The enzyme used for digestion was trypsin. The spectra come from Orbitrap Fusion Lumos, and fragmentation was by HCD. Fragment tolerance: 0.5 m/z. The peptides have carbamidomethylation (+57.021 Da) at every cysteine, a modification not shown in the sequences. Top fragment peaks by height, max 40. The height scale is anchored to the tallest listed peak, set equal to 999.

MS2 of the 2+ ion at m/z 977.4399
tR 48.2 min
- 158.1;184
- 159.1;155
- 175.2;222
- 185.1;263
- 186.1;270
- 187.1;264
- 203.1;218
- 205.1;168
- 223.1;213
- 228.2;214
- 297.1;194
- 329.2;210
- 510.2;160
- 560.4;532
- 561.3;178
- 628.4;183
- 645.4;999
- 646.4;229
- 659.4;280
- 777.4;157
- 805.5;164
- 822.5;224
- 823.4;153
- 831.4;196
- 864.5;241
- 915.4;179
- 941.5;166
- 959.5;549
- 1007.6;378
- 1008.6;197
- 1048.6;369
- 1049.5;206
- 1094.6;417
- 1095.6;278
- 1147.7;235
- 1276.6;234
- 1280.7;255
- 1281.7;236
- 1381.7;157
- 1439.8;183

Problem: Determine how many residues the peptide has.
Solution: Length: 17 residues.

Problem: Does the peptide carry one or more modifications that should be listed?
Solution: No modification to report.

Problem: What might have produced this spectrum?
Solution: AEEGQYEVGCSVPPEFR (0.99)

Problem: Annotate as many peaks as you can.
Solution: 175.2 [y1+], 645.4 [y5+], 831.4 [y7+], 1048.6 [y9+], 1147.7 [y10+], 1276.6 [y11+], 1439.8 [y12+], 158.1 [y1-NH3+], 628.4 [y5-NH3+], 646.4 [y5+ M+1], 1049.5 [y9+ M+1]

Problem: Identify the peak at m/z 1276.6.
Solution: The peak at m/z 1276.6 is the ion y11+, which here means the last 11 residues (EVGCSVPPEFR), charge 1+.

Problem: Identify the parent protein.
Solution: Uncharacterized protein (Tb10.70.1620, Q38B62), residues 445 to 461.